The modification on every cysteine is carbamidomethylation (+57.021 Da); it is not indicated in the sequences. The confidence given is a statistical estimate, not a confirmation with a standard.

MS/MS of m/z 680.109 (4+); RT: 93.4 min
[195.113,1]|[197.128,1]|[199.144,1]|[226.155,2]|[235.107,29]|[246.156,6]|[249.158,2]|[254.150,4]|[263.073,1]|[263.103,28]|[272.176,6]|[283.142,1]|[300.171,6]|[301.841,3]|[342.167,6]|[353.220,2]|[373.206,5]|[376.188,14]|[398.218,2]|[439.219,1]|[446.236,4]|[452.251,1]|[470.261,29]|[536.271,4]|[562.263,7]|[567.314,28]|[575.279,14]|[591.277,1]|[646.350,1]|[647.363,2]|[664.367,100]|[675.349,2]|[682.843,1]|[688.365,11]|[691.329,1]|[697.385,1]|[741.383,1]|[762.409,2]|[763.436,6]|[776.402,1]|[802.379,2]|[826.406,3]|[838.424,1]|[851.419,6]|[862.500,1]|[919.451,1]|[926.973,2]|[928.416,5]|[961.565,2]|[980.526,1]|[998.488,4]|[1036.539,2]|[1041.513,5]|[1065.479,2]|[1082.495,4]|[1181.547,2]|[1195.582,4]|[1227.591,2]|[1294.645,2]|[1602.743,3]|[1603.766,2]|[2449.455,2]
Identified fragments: 664.367 (y6) | 470.261 (y4) | 235.107 (a2) | 263.103 (b2) | 567.314 (y5) | 376.188 (b3) | 562.263 (b4) | 763.436 (y7) | 300.171 (int LW) | 272.176 (int LW-CO) | 373.206 (y3) | 254.150 (int PGV) | 1602.743 (b13) | 675.349 (b5) | 353.220 (int PGVV) | 961.565 (y9) | 646.350 (y6-H2O) | 838.424 (b6) | 919.451 (b16-H2O^2+) | 862.500 (y8) | 197.128 (int VP) | 199.144 (int VV) | 452.251 (y4-H2O) | 195.113 (int PP)
Top hit: DFLWLYNTLHANNPGVVVPPPPEK
Certainty: confident
Other contenders: none
Modifications: none
Formula: C129H189N31O34
Explained intensity: 70%
Bond coverage: 13 of 23
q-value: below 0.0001
Organism: Sordaria macrospora
Neutral mass: 2716.407 Da
Apparently also in the isolation window: IFHVDVDPLKQVMPVFYLEAEAR (4+, m/z 679.86): 246.156 (y2) | 398.218 (b3) | 446.236 (y4) | 575.279 (y5) | 688.365 (y6) | 826.406 (b7) | 851.419 (y7) | 998.488 (y8) | 1036.539 (b9)

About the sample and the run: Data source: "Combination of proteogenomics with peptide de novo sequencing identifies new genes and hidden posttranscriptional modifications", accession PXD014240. Species of origin: Sordaria macrospora. Experimental condition: strain: R19027 (wild type); genotype: wild type; genome: PRJNA391581; material: mycelium; time: 7 days; medium: BMM liquid medium; method: trypsin digestion, pH 8. Digestion protease: trypsin.